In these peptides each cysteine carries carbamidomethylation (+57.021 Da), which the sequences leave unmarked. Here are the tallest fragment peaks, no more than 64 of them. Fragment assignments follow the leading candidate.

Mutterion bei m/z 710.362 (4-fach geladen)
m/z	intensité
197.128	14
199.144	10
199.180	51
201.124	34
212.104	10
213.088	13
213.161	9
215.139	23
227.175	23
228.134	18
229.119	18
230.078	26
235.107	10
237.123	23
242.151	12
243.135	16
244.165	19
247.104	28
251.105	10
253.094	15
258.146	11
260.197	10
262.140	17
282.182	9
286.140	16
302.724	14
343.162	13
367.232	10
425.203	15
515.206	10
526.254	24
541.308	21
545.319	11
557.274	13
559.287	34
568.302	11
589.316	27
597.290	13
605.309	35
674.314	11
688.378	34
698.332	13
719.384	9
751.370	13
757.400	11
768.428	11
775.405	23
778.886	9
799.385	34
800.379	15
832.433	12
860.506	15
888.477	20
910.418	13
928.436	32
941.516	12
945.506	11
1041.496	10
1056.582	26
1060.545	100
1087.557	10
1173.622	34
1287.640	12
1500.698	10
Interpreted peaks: 262.140 [y2], 425.203 [y3], 526.254 [y4], 597.290 [y5], 698.332 [y6], 799.385 [y7], 928.436 [y8], 1041.496 [y9], 227.175 [b2], 778.886 [b15^2], 910.418 [y8-H2O], 367.232 [b4-H2O], 199.180 [a2], 242.151 [int LGA]
Suggested sequence: IIGTYAQTELGHGTNLGAIETTATYDK (confidence 0.90)
PTMs: none; Molecular formula: C124H196N32O44; Calculated mass: 2837.4083 Da; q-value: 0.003; Taxon: Caenorhabditis elegans; Observed mass: 2837.419 Da

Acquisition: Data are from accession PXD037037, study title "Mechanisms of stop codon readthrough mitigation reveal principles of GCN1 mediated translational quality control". Species listed for the study: Caenorhabditis elegans and Homo sapiens. Proteins were proteolysed with trypsin. Acquisition details: instrument Q Exactive HF, fragmentation HCD.